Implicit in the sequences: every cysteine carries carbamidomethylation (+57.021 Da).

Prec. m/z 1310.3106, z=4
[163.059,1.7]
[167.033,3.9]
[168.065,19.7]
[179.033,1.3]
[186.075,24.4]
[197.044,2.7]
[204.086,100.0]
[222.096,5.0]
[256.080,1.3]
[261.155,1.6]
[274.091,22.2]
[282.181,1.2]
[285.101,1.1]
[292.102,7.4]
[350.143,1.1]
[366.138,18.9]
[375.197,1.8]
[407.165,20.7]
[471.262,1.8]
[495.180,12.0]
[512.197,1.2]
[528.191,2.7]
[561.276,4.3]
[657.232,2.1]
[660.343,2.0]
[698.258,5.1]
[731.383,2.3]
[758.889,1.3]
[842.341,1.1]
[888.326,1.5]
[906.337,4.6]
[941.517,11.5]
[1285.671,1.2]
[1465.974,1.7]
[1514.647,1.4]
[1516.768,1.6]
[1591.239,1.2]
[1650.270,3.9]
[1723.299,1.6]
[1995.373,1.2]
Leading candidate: M[Oxidation]HYDQSQPPYYN[Glycan:HexNAc6Hex3Fuc1NeuAc1]VTAMNVPIAVWNGGK
Conf.: fairly high, 90%
Mods: oxidation on M1 and an N-glycan of composition HexNAc6Hex3Fuc1NeuAc1 on N12; Calculated monoisotopic mass: 5237.2150 Da; Matched intensity: 79%; Bond coverage: 9 of 26
Annotation:
261.155 y3
375.197 y4
561.276 y5
660.343 y6
731.383 y7
941.517 y9
471.262 y9 2+
1285.671 y12
285.101 b2
906.337 b7
842.341 b7-CH4SO
888.326 b7-H2O
168.065 ox HexNAc-2H2O
186.075 ox HexNAc-H2O
204.086 ox HexNAc
274.091 ox NeuAc-H2O
292.102 ox NeuAc
366.138 ox HexHexNAc
512.197 ox HexHexNAcFuc
528.191 ox Hex2HexNAc
657.232 ox HexHexNAcNeuAc
1650.270 Y1 2+
1723.299 Y1+Fuc 2+
282.181 int PIA

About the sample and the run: Digestion protease: trypsin. Frag. method: HCD.